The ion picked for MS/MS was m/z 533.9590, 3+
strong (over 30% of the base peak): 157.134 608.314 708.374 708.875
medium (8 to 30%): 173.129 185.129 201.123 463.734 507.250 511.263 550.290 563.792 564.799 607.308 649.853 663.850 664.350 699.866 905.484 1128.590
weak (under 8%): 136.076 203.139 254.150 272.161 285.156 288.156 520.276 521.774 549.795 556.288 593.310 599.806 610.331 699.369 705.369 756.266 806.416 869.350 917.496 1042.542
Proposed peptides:
1. ALSLSPNHAVVHGNLA (99%)
Modifications: none
Theoretical neutral mass: 1598.8529 Da
Share of listed intensity explained: 72%
Bonds covered: 8 of 15
Organism: Homo sapiens
Residues whose order the peaks leave open: A1-L2, P6-N7, H8-V10, H12-N14, L15-A16
Marked peaks:
ion	m/z
y2	203.139
y5	511.263
y6	610.331
y9	917.496
y11	1128.590
y11^2+	564.799
y12^2+	608.314
y14^2+	708.374
b2	185.129
b3	272.161
b14^2+	699.369
y6-NH3	593.310
y11-NH3^2+	556.288
y12-NH3^2+	599.806
y14-NH3^2+	699.866
b3-H2O	254.150
a2	157.134
internal LS-CO	173.129
internal LS	201.123
internal GNL	285.156
internal SLS	288.156
y14^2+ iso1	708.875

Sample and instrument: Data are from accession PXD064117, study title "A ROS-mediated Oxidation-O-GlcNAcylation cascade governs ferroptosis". The material is from Homo sapiens. The peptides come from proteins digested with trypsin. Fragmentation: HCD; instrument: Orbitrap Fusion Lumos.